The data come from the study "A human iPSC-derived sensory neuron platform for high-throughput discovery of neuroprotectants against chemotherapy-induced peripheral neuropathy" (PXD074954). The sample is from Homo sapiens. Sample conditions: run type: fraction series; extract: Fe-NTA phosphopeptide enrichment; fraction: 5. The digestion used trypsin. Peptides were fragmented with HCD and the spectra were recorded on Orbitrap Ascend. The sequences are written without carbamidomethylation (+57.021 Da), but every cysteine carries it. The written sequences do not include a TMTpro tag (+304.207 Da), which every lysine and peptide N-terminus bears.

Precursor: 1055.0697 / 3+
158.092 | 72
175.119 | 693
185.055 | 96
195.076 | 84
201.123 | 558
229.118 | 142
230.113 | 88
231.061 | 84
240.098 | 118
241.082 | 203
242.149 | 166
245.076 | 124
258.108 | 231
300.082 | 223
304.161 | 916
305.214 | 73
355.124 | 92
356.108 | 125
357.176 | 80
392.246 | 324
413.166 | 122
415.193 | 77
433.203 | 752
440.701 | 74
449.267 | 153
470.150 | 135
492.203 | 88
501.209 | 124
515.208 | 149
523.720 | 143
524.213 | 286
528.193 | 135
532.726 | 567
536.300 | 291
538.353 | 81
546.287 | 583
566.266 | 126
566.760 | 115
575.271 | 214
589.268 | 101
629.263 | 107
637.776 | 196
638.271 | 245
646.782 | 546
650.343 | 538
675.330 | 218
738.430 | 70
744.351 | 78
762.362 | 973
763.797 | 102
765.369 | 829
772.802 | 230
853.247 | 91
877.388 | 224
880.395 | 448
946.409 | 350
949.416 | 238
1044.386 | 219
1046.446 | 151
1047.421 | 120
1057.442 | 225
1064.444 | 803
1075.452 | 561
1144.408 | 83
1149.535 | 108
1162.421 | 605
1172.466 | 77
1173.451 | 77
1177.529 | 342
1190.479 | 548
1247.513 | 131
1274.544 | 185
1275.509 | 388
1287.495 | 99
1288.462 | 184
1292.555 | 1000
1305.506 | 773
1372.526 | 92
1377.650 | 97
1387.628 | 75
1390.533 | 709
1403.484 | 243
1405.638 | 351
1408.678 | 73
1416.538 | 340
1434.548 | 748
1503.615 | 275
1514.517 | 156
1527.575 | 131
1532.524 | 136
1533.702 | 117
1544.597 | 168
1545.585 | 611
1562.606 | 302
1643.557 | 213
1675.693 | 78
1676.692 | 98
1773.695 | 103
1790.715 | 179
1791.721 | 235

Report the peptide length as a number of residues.
The peptide is 24 residues long.

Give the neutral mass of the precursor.
Mass (neutral) 3162.187 Da, computed as (m/z − 1.00728) × 3.

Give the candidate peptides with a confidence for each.
SGSNDDS[+79.9663]DIDIQEDDES[+79.9663]DSELEER
Match confidence: very high
Other contenders: none in contention

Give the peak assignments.
158.092 y1-NH3, 175.119 y1, 201.123 int DI-CO, 229.118 int DI, 230.113 int QE-CO, 231.061 int DD, 240.098 int QE-H2O, 242.149 int IQ, 245.076 int ED, 258.108 int QE, 304.161 y2, 305.214 cleaved tag, 357.176 int DIQ, 392.246 b1, 415.193 y3-H2O, 433.203 y3, 449.267 b2, 536.300 b3, 546.287 y4, 650.343 b4, 675.330 y5, 744.351 y6-H2O, 762.362 y6, 765.369 b5, 877.388 y7, 880.395 b6, 946.409 y8-H3PO4, 949.416 b7-H3PO4, 1044.386 y8, 1064.444 b8-H3PO4, 1075.452 y9-H3PO4, 1144.408 b8-H2O, 1162.421 b8, 1177.529 b9-H3PO4, 1190.479 y10-H3PO4, 1247.513 a9, 1275.509 b9, 1288.462 y10, 1292.555 b10-H3PO4, 1305.506 y11-H3PO4, 1372.526 b10-H2O, 1390.533 b10, 1403.484 y11, 1405.638 b11-H3PO4, 1434.548 y12-H3PO4, 1503.615 b11, 1514.517 y12-H2O, 1532.524 y12, 1533.702 b12-H3PO4, 1562.606 y13-H3PO4, 1643.557 y13-NH3, 1675.693 y14-H3PO4, 1676.692 y14-H3PO4 13C, 1790.715 y15-H3PO4, 1791.721 y15-H3PO4 13C

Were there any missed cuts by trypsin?
Zero.